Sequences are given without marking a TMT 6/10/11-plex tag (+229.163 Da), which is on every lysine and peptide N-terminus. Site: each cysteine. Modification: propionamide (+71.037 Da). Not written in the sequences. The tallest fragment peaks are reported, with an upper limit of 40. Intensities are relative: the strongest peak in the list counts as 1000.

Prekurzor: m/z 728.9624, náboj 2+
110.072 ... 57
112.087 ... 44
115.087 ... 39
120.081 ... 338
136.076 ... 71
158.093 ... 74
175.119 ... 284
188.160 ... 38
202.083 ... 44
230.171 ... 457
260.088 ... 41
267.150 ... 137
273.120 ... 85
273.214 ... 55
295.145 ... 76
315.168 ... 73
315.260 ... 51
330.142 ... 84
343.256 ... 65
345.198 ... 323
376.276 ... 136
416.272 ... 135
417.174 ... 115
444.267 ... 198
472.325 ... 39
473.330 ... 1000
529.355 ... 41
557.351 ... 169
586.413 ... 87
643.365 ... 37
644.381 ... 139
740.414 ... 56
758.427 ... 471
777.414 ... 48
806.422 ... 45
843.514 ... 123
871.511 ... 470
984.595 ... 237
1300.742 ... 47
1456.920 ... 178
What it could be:
  DVLSNLIPK, 99%
Modifications: only the fixed ones; Molecular formula: C61[13C]8H119N13[15N]2O18; Monoisotopic mass: 1455.9067 Da; Error: +2.5 ppm; Intensity explained: 70%; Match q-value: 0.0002; Source protein: Citrate synthase, mitochondrial (Cs, Q9CZU6); Protein's organism: Mus musculus; Order not fixed by the main ion series: none
Fragment ions:
473.330 → y2
758.427 → b5
871.511 → b6
230.171 → cleaved tag
345.198 → b1
984.595 → b7
444.267 → b2
1456.920 → prec
557.351 → b3
644.381 → b4
376.276 → y1
416.272 → a2
843.514 → a6
586.413 → y3
315.168 → int LSN
740.414 → b5-H2O
202.083 → int SN
529.355 → a3

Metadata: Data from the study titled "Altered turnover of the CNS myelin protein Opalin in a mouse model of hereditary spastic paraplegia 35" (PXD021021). The biological source of the sample is Mus musculus. Conditions of this sample: material: brain myelin; mixed conditions: wild type and FA2H knockout at 6, 13 and 17 months. Protein digestion was performed with trypsin. MS used: LTQ Orbitrap Velos. Fragment peaks have been charge-reduced to 1+ wherever their charge could be determined.